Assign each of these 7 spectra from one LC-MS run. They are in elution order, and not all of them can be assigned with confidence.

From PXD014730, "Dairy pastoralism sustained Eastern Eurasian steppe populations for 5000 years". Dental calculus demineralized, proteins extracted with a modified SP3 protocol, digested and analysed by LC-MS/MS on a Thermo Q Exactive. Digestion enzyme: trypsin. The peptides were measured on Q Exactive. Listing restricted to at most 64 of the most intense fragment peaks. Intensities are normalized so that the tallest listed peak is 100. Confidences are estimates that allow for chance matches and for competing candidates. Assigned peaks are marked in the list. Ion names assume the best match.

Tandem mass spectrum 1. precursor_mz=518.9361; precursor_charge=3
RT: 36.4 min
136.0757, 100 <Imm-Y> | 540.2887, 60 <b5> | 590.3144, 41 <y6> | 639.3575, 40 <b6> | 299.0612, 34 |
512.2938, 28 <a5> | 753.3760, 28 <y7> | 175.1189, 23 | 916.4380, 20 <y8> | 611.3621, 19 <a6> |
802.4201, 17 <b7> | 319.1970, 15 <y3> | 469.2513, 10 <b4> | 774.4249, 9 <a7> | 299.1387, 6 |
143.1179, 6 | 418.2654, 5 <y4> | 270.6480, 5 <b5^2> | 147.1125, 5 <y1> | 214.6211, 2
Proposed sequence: SRPQAVYYGDVTAK (near certain)
Mass error: +1.7 ppm; Backbone bonds with an ion: 8 of 13; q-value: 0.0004

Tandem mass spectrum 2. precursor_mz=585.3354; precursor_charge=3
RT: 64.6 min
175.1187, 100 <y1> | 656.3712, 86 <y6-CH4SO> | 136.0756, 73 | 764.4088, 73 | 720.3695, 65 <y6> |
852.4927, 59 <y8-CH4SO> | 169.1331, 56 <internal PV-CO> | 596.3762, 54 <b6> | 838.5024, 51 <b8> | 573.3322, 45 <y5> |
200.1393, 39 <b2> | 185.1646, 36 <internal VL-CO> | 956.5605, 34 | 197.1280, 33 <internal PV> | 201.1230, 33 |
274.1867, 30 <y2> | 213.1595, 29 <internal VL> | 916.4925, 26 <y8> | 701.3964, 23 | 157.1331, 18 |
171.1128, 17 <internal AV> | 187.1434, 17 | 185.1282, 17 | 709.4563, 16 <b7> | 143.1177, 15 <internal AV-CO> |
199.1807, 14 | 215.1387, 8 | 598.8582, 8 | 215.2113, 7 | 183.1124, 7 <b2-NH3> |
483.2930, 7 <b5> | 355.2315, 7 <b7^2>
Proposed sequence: KASPVLLEPVM[+15.9949]AVEVR (near certain)
Mass error: +2.0 ppm; Backbone bonds with an ion: 9 of 15; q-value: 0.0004

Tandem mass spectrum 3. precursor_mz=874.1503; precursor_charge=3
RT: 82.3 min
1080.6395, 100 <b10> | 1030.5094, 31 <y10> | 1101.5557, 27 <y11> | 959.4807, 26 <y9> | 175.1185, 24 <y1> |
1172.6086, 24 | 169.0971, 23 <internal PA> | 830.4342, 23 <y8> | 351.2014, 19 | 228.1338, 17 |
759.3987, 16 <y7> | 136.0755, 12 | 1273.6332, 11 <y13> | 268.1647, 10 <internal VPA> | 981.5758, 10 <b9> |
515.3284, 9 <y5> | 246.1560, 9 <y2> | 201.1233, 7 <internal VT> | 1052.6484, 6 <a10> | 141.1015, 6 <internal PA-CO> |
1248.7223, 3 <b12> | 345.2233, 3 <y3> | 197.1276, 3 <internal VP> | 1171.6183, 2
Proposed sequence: AIVAVREELVPAVTAAAEAEDVAVAR (near certain)
Mass error: +2.2 ppm; Backbone bonds with an ion: 13 of 25; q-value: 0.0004

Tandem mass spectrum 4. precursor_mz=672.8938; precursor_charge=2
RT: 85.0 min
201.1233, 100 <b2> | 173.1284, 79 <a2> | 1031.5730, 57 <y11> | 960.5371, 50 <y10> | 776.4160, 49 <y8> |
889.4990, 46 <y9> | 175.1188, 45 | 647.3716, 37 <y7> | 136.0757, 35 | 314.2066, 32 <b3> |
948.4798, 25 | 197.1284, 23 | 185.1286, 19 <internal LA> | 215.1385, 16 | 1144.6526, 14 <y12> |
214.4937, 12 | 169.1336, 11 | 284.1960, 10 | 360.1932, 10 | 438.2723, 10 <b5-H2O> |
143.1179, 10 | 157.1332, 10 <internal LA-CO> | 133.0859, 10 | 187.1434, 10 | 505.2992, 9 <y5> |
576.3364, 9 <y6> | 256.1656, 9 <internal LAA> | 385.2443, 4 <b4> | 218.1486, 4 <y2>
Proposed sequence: SLLAALEAASTVAK (near certain)
Mass error: +5.2 ppm; Backbone bonds with an ion: 9 of 13; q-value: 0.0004

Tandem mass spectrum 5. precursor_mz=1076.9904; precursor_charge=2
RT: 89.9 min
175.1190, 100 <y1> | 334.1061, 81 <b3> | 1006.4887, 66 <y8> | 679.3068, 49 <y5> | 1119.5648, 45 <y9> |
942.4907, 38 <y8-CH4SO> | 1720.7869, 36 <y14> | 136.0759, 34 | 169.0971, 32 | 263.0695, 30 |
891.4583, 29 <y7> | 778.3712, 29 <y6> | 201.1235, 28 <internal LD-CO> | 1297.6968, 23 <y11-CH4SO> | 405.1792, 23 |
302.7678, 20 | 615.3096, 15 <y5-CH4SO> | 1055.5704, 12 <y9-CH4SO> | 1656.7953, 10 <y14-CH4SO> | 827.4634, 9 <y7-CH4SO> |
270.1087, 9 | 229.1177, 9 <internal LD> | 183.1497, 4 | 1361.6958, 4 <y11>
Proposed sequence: SDMVDDEELLDLVEM[+15.9949]EVR (near certain)
Mass error: +5.1 ppm; Backbone bonds with an ion: 9 of 17; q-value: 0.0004

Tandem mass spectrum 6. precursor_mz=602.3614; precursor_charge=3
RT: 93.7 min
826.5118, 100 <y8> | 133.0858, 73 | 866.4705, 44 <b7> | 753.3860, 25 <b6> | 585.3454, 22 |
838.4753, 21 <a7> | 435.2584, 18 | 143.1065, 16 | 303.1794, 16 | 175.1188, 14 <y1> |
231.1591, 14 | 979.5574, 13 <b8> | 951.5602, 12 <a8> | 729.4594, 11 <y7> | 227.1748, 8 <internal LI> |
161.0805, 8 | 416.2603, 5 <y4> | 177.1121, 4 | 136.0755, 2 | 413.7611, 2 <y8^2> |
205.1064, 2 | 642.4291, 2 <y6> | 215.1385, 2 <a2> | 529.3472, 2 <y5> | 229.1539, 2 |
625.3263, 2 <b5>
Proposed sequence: IERPEQLIPSLLAGLR (near certain)
Mass error: +2.9 ppm; Backbone bonds with an ion: 9 of 15; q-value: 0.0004

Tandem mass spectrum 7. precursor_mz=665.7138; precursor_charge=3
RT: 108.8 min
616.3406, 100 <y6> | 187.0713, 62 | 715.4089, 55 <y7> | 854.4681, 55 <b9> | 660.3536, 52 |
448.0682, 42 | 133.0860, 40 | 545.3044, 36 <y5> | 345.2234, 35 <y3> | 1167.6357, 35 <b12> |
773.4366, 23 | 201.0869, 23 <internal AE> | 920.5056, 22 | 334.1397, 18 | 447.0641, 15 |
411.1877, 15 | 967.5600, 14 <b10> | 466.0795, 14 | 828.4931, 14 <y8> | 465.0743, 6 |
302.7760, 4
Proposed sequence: KGAALNAVELAELVAAELRG (toss-up); or KGAALNAVELAELVAAEIRG (toss-up)